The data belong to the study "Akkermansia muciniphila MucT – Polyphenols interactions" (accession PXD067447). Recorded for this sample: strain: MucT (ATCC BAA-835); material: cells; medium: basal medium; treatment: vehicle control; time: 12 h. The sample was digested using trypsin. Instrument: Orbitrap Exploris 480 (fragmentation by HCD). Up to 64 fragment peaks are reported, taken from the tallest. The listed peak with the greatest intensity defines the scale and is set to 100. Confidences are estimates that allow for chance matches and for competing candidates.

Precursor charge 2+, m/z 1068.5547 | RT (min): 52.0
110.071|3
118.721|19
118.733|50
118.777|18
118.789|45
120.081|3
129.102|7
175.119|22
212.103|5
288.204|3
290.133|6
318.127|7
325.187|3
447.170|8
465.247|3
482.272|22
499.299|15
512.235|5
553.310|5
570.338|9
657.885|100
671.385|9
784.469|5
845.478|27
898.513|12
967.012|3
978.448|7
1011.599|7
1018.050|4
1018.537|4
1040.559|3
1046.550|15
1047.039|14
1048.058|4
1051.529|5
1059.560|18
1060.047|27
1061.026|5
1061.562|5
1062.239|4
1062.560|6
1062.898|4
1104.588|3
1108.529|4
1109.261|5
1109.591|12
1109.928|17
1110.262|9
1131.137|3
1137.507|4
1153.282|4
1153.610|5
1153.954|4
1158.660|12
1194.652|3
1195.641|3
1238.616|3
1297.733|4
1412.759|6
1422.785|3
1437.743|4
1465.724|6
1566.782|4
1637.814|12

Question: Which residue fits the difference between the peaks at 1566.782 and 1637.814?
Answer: Subtraction gives 71.032, which matches the residue mass of alanine (A) (71.037).

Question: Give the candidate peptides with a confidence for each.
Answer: MWEFLDRFINITAPNIR (0.99)

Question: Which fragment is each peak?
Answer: 175.119 = y1; 288.204 = y2; 499.299 = y4; 570.338 = y5; 671.385 = y6; 784.469 = y7; 898.513 = y8; 1011.599 = y9; 1158.660 = y10; 657.885 = y11 2+; 845.478 = y14 2+; 318.127 = b2; 447.170 = b3; 978.448 = b7; 1238.616 = b9; 1465.724 = b11; 1566.782 = b12; 1637.814 = b13; 482.272 = y4-NH3; 553.310 = y5-NH3; 1297.733 = y11-NH3; 1412.759 = y12-NH3; 290.133 = a2; 1437.743 = a11; 1059.560 = parent-H2O 2+; 1060.047 = parent-NH3 2+; 212.103 = internal PN; 325.187 = internal PNI; 120.081 = immonium F